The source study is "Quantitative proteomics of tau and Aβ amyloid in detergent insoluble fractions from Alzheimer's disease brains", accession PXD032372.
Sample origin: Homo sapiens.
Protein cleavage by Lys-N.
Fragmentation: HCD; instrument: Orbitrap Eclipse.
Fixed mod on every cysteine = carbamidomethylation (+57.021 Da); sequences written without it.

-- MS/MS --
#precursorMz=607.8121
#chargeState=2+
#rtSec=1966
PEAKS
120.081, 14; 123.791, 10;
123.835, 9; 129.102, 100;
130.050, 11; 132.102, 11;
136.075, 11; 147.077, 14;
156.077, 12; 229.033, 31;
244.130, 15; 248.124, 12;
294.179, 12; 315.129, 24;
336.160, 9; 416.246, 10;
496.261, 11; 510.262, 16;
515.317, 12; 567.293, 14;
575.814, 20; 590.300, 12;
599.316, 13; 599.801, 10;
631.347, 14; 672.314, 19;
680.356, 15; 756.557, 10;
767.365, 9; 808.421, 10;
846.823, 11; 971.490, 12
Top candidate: KDSIVHQAGM[Oxidation]L
Estimated confidence: 0.90
Mods: oxidation on M10 | Molecular formula: C51H87N15O17S | Calculated monoisotopic mass: 1213.6125 Da | Precursor error: -2.4 ppm | Share of listed intensity explained: 19% | Bonds covered: 5 of 10 | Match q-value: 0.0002 | Measured neutral mass: 1213.610 Da | Stretches of unproven order: K1-D2, S3-V5, H6-Q7, G9-M10
Peak identities: 575.814 [precursor-CH4SO++] | 672.314 [y6] | 244.130 [b2] | 971.490 [y9] | 132.102 [y1] | 808.421 [b7] | 336.160 [y3]